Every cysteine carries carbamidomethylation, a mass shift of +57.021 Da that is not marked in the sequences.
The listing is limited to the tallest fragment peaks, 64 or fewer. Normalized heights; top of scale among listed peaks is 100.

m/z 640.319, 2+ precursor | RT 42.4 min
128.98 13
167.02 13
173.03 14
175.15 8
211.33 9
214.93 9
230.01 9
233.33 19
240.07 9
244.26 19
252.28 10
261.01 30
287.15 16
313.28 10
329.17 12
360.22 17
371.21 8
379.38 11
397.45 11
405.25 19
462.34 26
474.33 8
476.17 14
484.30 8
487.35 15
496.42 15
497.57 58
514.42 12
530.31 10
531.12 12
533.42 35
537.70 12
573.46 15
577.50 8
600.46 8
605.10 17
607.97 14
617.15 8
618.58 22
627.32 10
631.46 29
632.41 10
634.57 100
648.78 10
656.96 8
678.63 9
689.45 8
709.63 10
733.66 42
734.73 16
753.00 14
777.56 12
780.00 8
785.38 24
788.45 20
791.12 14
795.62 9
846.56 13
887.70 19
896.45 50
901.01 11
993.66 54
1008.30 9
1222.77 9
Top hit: DGNPYVTASVTR (very high)
Theoretical neutral mass: 1278.6204 Da; Explained intensity: 42%; Neutral mass: 1278.623 Da
Interpreted peaks: 173.03 = b2+, 175.15 = y1+, 287.15 = b3+, 462.34 = y4+, 497.57 = y9++, 530.31 = b5-NH3+, 533.42 = y5+, 631.46 = parent-H2O++, 634.57 = y6+, 733.66 = y7+, 734.73 = y7+ M+1, 896.45 = y8+, 993.66 = y9+

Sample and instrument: Source organism: Methylorubrum extorquens PA1. Experimental condition: strain: PA1; material: bacterial cells. The protease used was trypsin. The spectra come from Orbitrap Fusion, and fragmentation was by HCD. Fragment m/z values are accurate only to about 0.5.